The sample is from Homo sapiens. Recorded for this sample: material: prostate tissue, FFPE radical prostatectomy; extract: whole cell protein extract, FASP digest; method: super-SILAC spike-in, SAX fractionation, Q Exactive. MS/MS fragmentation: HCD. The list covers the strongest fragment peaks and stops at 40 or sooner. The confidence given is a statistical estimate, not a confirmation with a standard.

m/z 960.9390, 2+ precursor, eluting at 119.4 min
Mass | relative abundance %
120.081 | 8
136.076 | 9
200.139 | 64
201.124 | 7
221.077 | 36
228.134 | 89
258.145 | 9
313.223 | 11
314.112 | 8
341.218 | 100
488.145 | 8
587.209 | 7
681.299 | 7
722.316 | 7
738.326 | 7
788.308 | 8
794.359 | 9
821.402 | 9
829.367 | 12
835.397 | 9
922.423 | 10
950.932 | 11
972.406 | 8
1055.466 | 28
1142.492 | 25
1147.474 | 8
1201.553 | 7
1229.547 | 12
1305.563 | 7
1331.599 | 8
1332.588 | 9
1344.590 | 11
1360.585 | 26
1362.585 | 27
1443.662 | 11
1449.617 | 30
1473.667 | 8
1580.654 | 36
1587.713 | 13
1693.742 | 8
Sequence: NLIMSGYSPEHDVSGISD 99%
Molecular formula: C81H125N21O31S
Precursor error: +3.3 ppm
Backbone bonds with an ion: 12 of 17
From protein: AP-1 complex subunit gamma-1 (AP1G1, O43747)
Protein's organism: Homo sapiens
Residues whose order the peaks leave open: N1-L2, P9-E10, H11-D12, S14-G15, S17-D18
Annotation: 221.077 y2, 829.367 y8, 1055.466 y10, 1142.492 y11, 1305.563 y12, 1362.585 y13, 1449.617 y14, 1580.654 y15, 1693.742 y16, 228.134 b2, 341.218 b3, 1344.590 b12, 1443.662 b13, 1587.713 b15, 794.359 b15²⁺, 200.139 a2, 313.223 a3, 201.124 IS internal, 258.145 SGI internal, 136.076 immonium Y